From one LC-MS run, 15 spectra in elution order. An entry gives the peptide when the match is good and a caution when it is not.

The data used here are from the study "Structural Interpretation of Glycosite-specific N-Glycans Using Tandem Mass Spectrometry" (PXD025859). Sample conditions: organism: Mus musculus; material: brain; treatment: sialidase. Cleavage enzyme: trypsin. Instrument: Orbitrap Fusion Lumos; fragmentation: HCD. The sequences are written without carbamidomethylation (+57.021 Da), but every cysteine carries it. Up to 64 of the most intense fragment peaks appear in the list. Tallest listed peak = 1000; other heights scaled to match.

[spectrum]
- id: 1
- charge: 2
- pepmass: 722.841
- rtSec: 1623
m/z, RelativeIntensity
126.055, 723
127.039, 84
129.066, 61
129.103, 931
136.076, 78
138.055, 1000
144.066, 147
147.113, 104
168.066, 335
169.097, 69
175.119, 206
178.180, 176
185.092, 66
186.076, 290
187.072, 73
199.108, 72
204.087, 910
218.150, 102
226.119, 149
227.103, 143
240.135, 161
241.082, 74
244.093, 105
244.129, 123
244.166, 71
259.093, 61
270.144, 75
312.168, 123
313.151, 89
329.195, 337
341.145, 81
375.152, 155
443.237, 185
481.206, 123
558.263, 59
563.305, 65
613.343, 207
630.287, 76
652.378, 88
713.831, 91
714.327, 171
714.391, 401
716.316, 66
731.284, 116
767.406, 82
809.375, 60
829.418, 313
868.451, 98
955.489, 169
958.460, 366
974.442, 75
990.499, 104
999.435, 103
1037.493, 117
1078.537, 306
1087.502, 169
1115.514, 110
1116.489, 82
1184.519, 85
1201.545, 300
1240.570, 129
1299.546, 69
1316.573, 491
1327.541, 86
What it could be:
#1 KDNEEDTGLNPGR	secure
Intensity explained: 35%
Protein match: Receptor-type tyrosine-protein phosphatase zeta (Ptprz1, B9EKR1)
Observed mass: 1443.667 Da
Specificity: one end was not made by the enzyme
What each peak is:
ion	m/z
y1	175.119
b2-H2O	226.119
b2-NH3	227.103
b2	244.129
y3-NH3	312.168
y3	329.195
b3-NH3	341.145
y4	443.237
y6	613.343
parent-H2O++	713.831
parent-NH3++	714.327
y7	714.391
b6	731.284
y8	829.418
y9	958.460
y10	1087.502
b10	1116.489
y11-NH3	1184.519
y11	1201.545
y12-NH3	1299.546
y12	1316.573

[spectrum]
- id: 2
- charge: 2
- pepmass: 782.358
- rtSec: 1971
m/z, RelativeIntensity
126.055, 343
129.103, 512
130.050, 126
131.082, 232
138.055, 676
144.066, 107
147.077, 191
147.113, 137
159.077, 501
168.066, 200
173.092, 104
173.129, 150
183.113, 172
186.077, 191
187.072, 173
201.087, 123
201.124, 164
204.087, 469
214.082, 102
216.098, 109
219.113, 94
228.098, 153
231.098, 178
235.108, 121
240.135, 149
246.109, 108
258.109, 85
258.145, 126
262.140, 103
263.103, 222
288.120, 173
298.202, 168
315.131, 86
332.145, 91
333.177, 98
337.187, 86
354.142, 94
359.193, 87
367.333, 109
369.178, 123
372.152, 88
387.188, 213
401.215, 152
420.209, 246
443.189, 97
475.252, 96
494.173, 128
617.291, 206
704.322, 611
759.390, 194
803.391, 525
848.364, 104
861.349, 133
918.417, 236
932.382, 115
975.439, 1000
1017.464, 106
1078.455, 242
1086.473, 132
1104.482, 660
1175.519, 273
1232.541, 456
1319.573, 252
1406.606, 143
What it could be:
#1 VTEGVTEEEDKEAQ	probable
Intensity explained: 13%
Protein match: Neurofilament heavy polypeptide (Nefh, P19246)
Observed mass: 1562.701 Da
Specificity: one end was not made by the enzyme
What each peak is:
ion	m/z
y1-NH3	130.050
y1	147.077
a2	173.129
b2-H2O	183.113
y2-NH3	201.087
b2	201.124
a4	359.193
b4-H2O	369.178
b4	387.188
y4	475.252
y7	848.364
y9	1078.455

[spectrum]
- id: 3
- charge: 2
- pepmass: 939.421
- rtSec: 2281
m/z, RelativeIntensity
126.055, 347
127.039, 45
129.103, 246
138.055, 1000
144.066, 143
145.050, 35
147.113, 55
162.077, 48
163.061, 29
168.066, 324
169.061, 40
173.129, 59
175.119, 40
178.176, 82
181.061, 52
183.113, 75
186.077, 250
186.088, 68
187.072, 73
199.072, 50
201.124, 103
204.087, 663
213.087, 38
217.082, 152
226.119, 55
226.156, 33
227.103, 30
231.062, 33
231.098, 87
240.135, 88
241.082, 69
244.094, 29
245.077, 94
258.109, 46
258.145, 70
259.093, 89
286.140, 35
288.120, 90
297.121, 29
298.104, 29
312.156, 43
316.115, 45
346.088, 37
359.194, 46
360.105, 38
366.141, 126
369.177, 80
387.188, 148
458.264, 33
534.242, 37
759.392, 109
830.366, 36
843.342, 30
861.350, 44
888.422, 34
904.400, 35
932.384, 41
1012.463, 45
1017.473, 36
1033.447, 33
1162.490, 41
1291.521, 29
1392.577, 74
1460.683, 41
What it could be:
#1 VTEGVTEEEDKEAQGQE	probable
Intensity explained: 15%
Protein match: Neurofilament heavy polypeptide (Nefh, P19246)
Observed mass: 1876.827 Da
Specificity: one end was not made by the enzyme
What each peak is:
ion	m/z
a2	173.129
b2-H2O	183.113
b2	201.124
y2-H2O	258.109
y2-NH3	259.093
b3-H2O	312.156
y3-NH3	316.115
a4	359.194
b4-H2O	369.177
b4	387.188
y8	904.400
y9	1033.447
y10	1162.490
y11	1291.521
y12	1392.577

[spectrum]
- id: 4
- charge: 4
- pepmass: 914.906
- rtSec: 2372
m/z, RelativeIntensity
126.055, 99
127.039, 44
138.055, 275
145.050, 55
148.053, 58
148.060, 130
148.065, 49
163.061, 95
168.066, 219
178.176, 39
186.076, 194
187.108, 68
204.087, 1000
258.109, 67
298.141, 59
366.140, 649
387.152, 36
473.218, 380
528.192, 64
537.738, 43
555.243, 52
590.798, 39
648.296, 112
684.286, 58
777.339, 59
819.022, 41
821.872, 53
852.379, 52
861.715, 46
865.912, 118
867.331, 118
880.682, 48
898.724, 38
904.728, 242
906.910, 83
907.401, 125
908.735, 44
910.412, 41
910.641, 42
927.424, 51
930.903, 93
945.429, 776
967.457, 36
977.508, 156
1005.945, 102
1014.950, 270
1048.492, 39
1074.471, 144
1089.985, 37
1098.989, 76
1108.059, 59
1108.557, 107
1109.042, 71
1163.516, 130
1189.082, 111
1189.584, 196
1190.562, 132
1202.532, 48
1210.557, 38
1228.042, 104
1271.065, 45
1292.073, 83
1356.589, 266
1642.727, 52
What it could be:
#1 EQEAEKVDEEEGEKTEPAPAEEQEPAEGTDQ(deam)AR	probable
Intensity explained: 41%
Protein match: A-kinase anchor protein 12 (Akap12, Q9WTQ5)
Observed mass: 3655.595 Da
What each peak is:
ion	m/z
b2	258.109
internal EPA	298.141
b3	387.152
y9++	473.218
y10++	537.738
internal PAEEQ	555.243
y6	648.296
internal PAEEQE	684.286
y7	777.339
b22+++	819.022
b23+++	861.715
b24+++	904.728
parent-NH3++++	910.641
y9-H2O	927.424
b16++	930.903
y9	945.429
b18-H2O++	1005.945
b18++	1014.950
y10	1074.471
b20-H2O++	1089.985
b20++	1098.989
b21++	1163.516
y11	1202.532
b22++	1228.042
b23++	1292.073
b24++	1356.589

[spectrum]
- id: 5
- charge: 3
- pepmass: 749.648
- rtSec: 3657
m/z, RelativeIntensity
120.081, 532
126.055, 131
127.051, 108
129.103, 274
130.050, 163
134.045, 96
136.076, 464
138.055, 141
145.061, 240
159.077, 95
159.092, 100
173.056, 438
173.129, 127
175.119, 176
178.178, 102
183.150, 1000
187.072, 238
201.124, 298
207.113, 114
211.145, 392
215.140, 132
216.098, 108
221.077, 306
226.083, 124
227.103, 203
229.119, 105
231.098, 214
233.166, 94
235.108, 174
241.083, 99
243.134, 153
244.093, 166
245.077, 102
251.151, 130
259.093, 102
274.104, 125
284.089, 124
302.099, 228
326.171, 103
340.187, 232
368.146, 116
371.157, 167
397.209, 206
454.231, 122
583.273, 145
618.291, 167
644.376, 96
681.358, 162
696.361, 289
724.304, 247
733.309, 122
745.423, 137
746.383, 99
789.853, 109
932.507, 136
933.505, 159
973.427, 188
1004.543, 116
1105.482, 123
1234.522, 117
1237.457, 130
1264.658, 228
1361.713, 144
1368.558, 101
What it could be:
#1 DGEPIENEEEDDEKHIFSD	secure
Intensity explained: 30%
Protein match: Neural cell adhesion molecule 1 (Ncam1, P13595)
Observed mass: 2245.922 Da
Specificity: one end was not made by the enzyme
What each peak is:
ion	m/z
imm F	120.081
y1	134.045
a2	145.061
b2	173.056
y2	221.077
a3	274.104
b3-H2O	284.089
b3	302.099
internal EPI	340.187
y3	368.146
internal GEPI	397.209
internal PIEN	454.231
internal PIENE	583.273
y5	618.291
y6	746.383
y16++	973.427
y9	1105.482
y10	1234.522

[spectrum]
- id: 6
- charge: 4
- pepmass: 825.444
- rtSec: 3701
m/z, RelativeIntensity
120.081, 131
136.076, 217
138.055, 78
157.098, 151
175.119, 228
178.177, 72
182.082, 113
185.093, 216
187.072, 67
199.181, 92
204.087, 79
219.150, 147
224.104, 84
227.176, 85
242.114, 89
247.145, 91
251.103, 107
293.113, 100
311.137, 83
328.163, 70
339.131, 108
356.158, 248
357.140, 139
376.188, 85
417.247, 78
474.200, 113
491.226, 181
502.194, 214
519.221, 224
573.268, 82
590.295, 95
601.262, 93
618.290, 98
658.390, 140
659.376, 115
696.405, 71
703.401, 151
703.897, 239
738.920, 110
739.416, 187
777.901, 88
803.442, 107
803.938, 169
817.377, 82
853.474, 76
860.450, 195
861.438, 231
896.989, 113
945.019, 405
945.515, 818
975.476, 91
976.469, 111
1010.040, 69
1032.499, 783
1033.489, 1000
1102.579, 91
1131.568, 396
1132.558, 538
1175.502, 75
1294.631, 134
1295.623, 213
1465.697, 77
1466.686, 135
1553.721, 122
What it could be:
#1 ILAAQAQLSAQGGAQ(deam)PSVEAPAPPRPTATQ(deam)LTR	probable
Intensity explained: 21%
Protein match: Mitochondrial glutamate carrier 1 (Slc25a22, Q9D6M3)
Observed mass: 3297.747 Da
What each peak is:
ion	m/z
y1	175.119
a2	199.181
b2	227.176
internal QAQ	328.163
b7	696.405
y13++	703.897
y14++	739.416
y15++	803.938
y16++	853.474
y17++	896.989
y18++	945.515
y19++	1010.040
y22++	1102.579

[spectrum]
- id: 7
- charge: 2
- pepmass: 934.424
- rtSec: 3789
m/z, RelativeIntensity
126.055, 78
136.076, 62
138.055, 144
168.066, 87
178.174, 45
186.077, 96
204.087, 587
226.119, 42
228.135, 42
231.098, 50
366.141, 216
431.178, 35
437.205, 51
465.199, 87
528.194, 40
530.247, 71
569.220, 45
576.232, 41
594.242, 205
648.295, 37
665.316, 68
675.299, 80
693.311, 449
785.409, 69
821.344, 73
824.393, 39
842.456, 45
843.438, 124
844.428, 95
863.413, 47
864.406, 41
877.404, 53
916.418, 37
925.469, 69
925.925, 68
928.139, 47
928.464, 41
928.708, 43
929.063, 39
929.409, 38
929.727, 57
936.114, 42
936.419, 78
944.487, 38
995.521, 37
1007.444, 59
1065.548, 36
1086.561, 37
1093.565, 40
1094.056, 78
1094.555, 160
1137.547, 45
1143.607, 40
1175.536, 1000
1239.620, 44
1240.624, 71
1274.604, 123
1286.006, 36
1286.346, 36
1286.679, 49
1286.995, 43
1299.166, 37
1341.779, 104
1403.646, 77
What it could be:
#1 YSDVEVPASVTGHSFASD	probable
Intensity explained: 41%
Protein match: Alpha-adducin (Add1, Q9QYC0)
Observed mass: 1866.833 Da
Specificity: one end was not made by the enzyme
What each peak is:
ion	m/z
imm Y	136.076
internal SDVE	431.178
a4	437.205
b4	465.199
b5-H2O	576.232
b5	594.242
a6	665.316
b6-H2O	675.299
b6	693.311
y8	821.344
b16++	824.393
y10	1007.444
y12	1175.536
y13	1274.604
y14	1403.646

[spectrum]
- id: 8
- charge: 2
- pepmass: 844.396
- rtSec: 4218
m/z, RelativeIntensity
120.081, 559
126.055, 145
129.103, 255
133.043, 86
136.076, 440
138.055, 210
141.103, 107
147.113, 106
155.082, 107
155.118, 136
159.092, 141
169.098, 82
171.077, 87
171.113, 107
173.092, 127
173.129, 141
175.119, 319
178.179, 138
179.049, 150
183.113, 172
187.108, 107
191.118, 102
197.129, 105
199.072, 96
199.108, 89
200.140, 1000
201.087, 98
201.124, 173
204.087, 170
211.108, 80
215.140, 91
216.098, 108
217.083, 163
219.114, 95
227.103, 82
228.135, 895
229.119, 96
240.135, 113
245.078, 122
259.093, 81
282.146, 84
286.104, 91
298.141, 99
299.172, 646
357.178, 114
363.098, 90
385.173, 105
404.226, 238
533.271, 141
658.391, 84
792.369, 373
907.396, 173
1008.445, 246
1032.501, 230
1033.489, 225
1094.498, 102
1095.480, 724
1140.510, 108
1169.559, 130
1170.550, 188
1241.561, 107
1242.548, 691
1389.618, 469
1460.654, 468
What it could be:
#1 NIAFFSTN(deam)CVEGTAR	secure
Intensity explained: 61%
Observed mass: 1686.777 Da
What each peak is:
ion	m/z
imm F	120.081
imm C(cam)	133.043
internal TA-H2O	155.082
internal TA	173.092
y1	175.119
internal AF-CO	191.118
internal TN(deam)-H2O	199.072
a2	200.140
internal VE-CO	201.124
b2-NH3	211.108
internal TN(deam)	217.083
internal AF	219.114
b2	228.135
internal VE	229.119
b3-NH3	282.146
b3	299.172
y4	404.226
y5	533.271
y7	792.369
y8	907.396
y9	1008.445
y10	1095.480
y11	1242.548
y12	1389.618
y13	1460.654

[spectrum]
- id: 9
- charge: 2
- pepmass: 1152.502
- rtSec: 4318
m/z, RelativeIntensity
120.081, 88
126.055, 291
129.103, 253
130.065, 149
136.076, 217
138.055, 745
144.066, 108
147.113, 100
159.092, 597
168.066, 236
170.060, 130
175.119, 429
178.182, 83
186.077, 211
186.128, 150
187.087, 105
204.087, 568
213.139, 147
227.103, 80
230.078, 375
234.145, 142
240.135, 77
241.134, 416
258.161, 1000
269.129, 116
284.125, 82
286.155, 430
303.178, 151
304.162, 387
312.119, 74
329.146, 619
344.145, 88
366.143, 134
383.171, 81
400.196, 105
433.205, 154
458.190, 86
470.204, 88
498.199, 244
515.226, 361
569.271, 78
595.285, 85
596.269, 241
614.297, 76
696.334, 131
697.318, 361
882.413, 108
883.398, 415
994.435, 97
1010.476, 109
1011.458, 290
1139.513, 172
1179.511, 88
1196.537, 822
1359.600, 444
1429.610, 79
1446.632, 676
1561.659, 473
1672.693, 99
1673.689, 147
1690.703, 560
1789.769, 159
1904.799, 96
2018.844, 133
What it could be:
#1 WVNDVEDSYGQQWTYEQ(deam)R	probable
Intensity explained: 67%
Protein match: Sodium/potassium-transporting ATPase subunit alpha-1 (Atp1a1, Q8VDN2)
Observed mass: 2302.989 Da
What each peak is:
ion	m/z
imm Y	136.076
imm W	159.092
y1	175.119
internal ND	230.078
a2	258.161
b2	286.155
y2	304.162
internal VND	329.146
internal DVE	344.145
b3-NH3	383.171
b3	400.196
y3	433.205
internal NDVE	458.190
b4-NH3	498.199
b4	515.226
y4	596.269
b5	614.297
y5	697.318
y6	883.398
y7-NH3	994.435
y7	1011.458
y8	1139.513
y9-NH3	1179.511
y9	1196.537
y10	1359.600
y11-NH3	1429.610
y11	1446.632
y12	1561.659
y13-H2O	1672.693
y13-NH3	1673.689
y13	1690.703
y14	1789.769
y15	1904.799
y16	2018.844

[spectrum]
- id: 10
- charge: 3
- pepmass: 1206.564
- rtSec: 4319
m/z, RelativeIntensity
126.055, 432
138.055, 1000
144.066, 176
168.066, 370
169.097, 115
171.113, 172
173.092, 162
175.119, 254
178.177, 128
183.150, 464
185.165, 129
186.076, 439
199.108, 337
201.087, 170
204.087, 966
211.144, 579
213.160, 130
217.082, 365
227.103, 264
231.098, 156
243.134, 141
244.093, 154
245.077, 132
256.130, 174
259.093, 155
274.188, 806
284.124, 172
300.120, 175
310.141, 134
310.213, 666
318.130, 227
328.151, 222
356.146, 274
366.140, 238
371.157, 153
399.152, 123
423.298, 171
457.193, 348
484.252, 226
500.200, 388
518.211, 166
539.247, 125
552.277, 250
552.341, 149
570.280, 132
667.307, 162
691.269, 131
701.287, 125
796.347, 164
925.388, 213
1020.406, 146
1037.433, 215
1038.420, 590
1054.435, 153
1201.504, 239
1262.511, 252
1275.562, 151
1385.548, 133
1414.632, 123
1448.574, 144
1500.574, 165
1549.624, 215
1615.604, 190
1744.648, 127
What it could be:
#1 EATDTPIVIQPASATETTQLTADSHPSYHTDGFN(deam) via the M+1 peak	uncertain
Observed mass: 3616.670 Da (M+1 peak)
What each peak is:
ion	m/z
a2	173.092
b2	201.087
b3-H2O	284.124
b4-H2O	399.152
b5-H2O	500.200
b5	518.211
y6	691.269
y9-H2O	1020.406
y9	1038.420
y11	1262.511
y13	1448.574
y14	1549.624

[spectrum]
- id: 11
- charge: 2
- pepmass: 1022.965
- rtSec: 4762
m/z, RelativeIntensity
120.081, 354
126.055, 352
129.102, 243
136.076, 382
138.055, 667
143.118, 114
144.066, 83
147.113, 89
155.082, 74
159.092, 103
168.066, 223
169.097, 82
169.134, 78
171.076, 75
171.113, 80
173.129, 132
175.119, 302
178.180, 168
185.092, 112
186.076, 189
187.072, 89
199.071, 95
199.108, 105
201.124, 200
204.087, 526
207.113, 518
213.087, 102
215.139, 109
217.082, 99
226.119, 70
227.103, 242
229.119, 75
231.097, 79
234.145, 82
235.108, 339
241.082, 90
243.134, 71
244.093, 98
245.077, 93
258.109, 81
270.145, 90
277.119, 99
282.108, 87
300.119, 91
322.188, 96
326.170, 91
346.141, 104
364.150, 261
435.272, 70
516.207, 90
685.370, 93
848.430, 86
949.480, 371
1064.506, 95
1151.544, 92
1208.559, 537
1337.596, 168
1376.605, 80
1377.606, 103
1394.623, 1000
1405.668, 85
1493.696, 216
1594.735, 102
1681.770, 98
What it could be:
#1 SFESTVGQ(deam)GSDTYSYIFR	secure
Intensity explained: 56%
Protein match: Cation-dependent mannose-6-phosphate receptor (M6pr, P24668)
Observed mass: 2043.915 Da
What each peak is:
ion	m/z
imm F	120.081
imm Y	136.076
internal TV-CO	173.129
y1	175.119
internal GQ(deam)	187.072
internal ES-H2O	199.071
internal TV	201.124
a2	207.113
internal ES	217.082
b2	235.108
internal GQ(deam)G	244.093
internal FE	277.119
y2	322.188
b3-H2O	346.141
b3	364.150
y3	435.272
y5	685.370
y6	848.430
y7	949.480
y8	1064.506
y9	1151.544
y10	1208.559
y11	1337.596
y12-H2O	1376.605
y12-NH3	1377.606
y12	1394.623
y13	1493.696
y14	1594.735
y15	1681.770

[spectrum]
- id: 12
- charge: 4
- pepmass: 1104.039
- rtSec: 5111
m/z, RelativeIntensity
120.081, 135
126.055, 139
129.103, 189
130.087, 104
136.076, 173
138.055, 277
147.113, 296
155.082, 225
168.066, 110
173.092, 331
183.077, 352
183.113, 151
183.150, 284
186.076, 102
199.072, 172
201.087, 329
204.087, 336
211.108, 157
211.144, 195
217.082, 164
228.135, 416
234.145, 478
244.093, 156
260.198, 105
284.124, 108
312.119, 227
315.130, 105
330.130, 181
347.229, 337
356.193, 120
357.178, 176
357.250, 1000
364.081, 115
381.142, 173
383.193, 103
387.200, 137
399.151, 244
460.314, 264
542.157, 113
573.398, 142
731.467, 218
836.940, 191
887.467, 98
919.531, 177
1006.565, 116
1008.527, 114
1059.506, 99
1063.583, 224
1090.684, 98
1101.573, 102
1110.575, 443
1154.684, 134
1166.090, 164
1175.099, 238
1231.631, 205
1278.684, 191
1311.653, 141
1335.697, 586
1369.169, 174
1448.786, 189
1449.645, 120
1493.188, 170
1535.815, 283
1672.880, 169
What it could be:
#1 LNQATVTSN(deam)RPGLFYGQCSEICGSNHSFMPIVLEM(ox)VPLK via the M+1 peak	outside chance
#2 LNQ(deam)ATVTSNRPGLFYGQCSEICGSNHSFMPIVLEM(ox)VPLK via the M+1 peak	outside chance
Observed mass: 4412.127 Da (M+1 peak)
What each peak is, assuming the first:
ion	m/z
imm F	120.081
y1-H2O	129.103
y1-NH3	130.087
imm Y	136.076
y1	147.113
b2-NH3	211.108
b2	228.135
y2	260.198
b3	356.193
y3	357.250
y10-CH4SO	1090.684
y10	1154.684
b13-H2O	1335.697

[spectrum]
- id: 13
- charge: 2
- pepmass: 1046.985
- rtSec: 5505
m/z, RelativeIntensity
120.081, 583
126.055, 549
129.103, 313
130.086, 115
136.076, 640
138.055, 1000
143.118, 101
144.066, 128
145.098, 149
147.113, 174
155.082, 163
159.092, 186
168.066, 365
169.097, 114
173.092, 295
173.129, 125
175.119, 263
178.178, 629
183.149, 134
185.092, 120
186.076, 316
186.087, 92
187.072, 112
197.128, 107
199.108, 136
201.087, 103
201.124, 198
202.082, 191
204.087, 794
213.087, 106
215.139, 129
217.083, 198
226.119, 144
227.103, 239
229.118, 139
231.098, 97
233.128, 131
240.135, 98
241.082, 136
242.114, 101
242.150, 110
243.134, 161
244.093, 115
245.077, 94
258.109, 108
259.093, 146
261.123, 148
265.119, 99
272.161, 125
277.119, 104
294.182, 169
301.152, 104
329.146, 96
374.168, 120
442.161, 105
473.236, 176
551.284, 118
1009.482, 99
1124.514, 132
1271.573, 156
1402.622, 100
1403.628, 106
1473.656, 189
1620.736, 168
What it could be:
#1 ATSNVFAMFDQ(deam)SQ(deam)IQEFK	probable
Intensity explained: 28%
Observed mass: 2091.955 Da
What each peak is:
ion	m/z
imm F	120.081
y1-H2O	129.103
y1-NH3	130.086
a2	145.098
y1	147.113
b2-H2O	155.082
b2	173.092
b3-H2O	242.114
y2	294.182
internal SNV	301.152
b4	374.168
b5	473.236
y4	551.284
y8	1009.482
y9	1124.514
y10	1271.573
y11	1402.622
y11 iso1	1403.628
y12	1473.656
y13	1620.736

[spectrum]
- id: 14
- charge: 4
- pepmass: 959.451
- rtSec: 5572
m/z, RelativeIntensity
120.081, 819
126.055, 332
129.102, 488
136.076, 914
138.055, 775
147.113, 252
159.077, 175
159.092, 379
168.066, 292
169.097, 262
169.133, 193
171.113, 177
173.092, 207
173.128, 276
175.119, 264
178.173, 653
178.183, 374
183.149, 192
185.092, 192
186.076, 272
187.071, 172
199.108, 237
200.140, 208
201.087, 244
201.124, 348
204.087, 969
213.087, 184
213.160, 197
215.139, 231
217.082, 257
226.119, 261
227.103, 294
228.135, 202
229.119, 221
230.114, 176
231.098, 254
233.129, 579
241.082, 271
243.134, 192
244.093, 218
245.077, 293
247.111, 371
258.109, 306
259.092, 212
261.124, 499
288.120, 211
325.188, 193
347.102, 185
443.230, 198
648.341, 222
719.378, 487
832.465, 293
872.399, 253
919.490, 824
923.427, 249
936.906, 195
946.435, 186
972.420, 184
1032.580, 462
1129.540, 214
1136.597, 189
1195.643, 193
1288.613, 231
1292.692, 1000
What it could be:
#1 T(ph)SDSKEEIKEPESFNAAAQEAEAPYISIACDLIK	outside chance
#2 TSDS(ph)KEEIKEPESFNAAAQEAEAPYISIACDLIK	outside chance
#3 TS(ph)DSKEEIKEPESFNAAAQEAEAPYISIACDLIK	outside chance
Protein match: Reticulon-4 (Rtn4, Q99P72)
Observed mass: 3833.775 Da
What each peak is, assuming the first:
ion	m/z
imm F	120.081
y1-H2O	129.102
imm Y	136.076
y1	147.113
internal ACD	347.102
y5	648.341
y6	719.378
y7	832.465
b8-H3PO4	872.399
y8	919.490
b17-H3PO4++	923.427
b16++	936.906
b17++	972.420
y9	1032.580
b10-H3PO4	1129.540
y10	1195.643
y11	1292.692

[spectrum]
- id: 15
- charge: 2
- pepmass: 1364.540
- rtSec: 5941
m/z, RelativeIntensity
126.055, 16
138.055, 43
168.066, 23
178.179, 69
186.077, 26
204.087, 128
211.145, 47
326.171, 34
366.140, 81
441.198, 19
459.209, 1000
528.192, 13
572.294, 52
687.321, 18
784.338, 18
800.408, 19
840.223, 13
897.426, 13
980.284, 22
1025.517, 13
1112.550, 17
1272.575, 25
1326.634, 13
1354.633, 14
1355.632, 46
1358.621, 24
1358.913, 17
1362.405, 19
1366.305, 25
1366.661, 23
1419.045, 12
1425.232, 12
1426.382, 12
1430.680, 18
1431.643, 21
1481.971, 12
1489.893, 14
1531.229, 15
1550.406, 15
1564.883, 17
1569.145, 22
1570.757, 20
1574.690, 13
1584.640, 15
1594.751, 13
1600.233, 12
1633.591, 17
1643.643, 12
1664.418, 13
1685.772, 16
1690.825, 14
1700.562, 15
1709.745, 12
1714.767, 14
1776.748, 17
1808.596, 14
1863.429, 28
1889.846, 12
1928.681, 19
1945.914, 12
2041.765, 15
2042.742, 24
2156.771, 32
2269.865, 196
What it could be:
#1 M(ox)DCCTENACSKPDDDILDIPLDD	probable
Intensity explained: 59%
Protein match: Neurogranin (NRGN, Q92686)
Observed mass: 2727.065 Da
Specificity: one end was not made by the enzyme
What each peak is:
ion	m/z
internal IP	211.145
internal DIP	326.171
y4-H2O	441.198
y4	459.209
y5	572.294
y6	687.321
y7	800.408
b8-H2O	980.284
y12	1355.632
y14	1570.757
b14	1700.562
b16	1928.681
b17	2041.765
b18	2156.771
b19	2269.865